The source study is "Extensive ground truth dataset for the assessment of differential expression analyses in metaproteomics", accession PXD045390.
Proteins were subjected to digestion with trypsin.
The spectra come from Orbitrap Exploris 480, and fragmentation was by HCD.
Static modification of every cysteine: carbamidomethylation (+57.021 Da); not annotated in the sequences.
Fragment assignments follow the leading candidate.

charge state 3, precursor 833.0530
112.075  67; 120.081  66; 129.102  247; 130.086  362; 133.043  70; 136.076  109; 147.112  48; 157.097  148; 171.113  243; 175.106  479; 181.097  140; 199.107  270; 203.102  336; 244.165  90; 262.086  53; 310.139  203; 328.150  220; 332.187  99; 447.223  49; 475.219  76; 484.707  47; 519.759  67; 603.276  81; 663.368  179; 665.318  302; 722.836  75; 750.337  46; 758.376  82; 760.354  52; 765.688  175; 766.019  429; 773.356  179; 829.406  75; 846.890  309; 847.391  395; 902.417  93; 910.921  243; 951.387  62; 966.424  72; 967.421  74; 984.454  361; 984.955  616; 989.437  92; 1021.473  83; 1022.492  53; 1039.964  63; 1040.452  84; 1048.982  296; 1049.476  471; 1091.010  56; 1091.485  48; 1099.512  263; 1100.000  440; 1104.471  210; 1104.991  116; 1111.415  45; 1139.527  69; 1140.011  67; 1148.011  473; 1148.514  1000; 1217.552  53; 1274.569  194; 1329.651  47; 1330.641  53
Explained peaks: y5 (663.368) | y5^2+ (332.187) | y8^2+ (519.759) | y10^2+ (665.318) | y11^2+ (722.836) | y12^2+ (773.356) | y13^2+ (846.890) | y14^2+ (910.921) | y15^2+ (984.454) | y16^2+ (1048.982) | y18^3+ (765.688) | b2 (203.102) | y16-H2O^2+ (1039.964) | y16-NH3^2+ (1040.452) | a2 (175.106) | int(PTE-H2O) (310.139) | int(PTE) (328.150) | int(PTEF) (475.219) | int(PTEFQ) (603.276) | immonium F (120.081) | immonium Y (136.076) | y18^3+ iso1 (766.019) | y13^2+ iso1 (847.391) | y15^2+ iso1 (984.955) | y16^2+ iso1 (1049.476)
Possible identities:
1) TTPTEFQFTDYQPYDFANRR 99%
Molecular formula: C113H157N29O36; Calculated mass: 2496.1346 Da; Precursor error: +1.0 ppm; Share of listed intensity explained: 51%; Bond coverage: 10 of 19; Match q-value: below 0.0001
Another precursor seems to contribute: AGYKPGDDM(+15.99)CLGLDCASTEFFK (3+), giving y1 (147.112) | y6 (758.376) | y7 (829.406) | b9 (951.387) | y8 (989.437) | y9 (1104.471) | b10 (1111.415) | y10 (1217.552) | y11 (1274.569)